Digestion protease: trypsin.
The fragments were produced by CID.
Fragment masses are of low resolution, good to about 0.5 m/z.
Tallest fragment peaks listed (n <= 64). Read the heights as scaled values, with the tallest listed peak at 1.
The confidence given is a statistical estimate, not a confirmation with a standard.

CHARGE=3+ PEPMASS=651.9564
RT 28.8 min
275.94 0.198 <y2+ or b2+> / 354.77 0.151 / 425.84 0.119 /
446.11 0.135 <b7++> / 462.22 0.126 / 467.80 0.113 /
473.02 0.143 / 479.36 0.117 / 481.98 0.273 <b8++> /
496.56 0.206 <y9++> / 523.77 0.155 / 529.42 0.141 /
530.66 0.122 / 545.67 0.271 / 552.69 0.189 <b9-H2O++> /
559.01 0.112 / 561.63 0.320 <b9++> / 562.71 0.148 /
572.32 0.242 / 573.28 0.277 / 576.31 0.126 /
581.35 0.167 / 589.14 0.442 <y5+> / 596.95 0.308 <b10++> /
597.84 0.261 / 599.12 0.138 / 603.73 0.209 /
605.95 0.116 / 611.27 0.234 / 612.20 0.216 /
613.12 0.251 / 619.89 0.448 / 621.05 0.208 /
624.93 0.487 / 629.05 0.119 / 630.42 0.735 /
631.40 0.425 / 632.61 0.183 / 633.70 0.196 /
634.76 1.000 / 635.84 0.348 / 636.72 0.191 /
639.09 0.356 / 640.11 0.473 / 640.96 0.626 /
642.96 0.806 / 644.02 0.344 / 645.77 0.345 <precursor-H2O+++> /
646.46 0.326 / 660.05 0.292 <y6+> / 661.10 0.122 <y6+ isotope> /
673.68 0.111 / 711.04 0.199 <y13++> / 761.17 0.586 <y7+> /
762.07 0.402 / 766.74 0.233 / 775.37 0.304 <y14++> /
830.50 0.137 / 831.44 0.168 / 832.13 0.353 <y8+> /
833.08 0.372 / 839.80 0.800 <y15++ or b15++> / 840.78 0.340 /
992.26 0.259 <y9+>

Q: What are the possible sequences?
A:
1. M(ox)QEENKDAC(cam)ATAEALEK [0.99]

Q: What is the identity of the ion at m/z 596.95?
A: m/z 596.95: b10++, the first 10 residues (MQEENKDACA), charge 2+.

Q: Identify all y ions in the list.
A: y5, y6, y7, y8, y9, y13 and y14.